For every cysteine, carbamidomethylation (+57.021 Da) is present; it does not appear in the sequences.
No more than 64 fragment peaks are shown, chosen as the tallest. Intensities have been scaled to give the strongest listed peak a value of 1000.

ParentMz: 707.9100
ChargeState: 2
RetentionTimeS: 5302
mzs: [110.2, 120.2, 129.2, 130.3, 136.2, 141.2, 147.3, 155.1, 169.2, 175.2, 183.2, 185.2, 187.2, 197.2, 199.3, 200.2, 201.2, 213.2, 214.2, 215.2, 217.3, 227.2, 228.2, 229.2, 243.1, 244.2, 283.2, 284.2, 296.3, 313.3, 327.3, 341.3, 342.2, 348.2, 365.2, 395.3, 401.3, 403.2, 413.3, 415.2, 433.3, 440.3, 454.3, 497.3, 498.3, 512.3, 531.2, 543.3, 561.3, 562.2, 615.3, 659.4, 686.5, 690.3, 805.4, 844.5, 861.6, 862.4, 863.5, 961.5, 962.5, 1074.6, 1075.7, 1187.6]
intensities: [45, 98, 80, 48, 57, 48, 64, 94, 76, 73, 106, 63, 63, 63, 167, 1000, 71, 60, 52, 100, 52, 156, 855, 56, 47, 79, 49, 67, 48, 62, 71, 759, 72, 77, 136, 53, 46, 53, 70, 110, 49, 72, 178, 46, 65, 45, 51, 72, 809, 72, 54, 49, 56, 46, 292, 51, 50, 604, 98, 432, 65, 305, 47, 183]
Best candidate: NIIIVGPFPVW[Dioxidation]K
Match probability: 0.90
Chemical formula: C70H107N15O16
Calculated mass: 1413.8020 Da
Bonds covered: 8 of 11
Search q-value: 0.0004
Neutral mass: 1413.805 Da
Order taken from the database: N1-I2, P7-F8, P9-V10
Interpreted peaks: y1 (147.3), y2 (365.2), y4 (561.3), y6 (805.4), y6^2+ (403.2), y7 (862.4), y8 (961.5), y9 (1074.6), y10 (1187.6), b2 (228.2), b3 (341.3), b4 (454.3), y2-NH3 (348.2), y4-H2O (543.3), y7-H2O (844.5), a2 (200.2), a3 (313.3), immonium F (120.2), y4 iso1 (562.2), y7 iso1 (863.5), y8 iso1 (962.5), y9 iso1 (1075.7)

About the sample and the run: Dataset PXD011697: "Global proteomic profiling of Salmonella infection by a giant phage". Species: Salmonella phage SPN3US. Recorded for this sample: material: cells; medium: M9CA medium with glucose. Digestion: trypsin. The instrument was Orbitrap Fusion Lumos. MS2 resolution: low (0.5 m/z tolerance).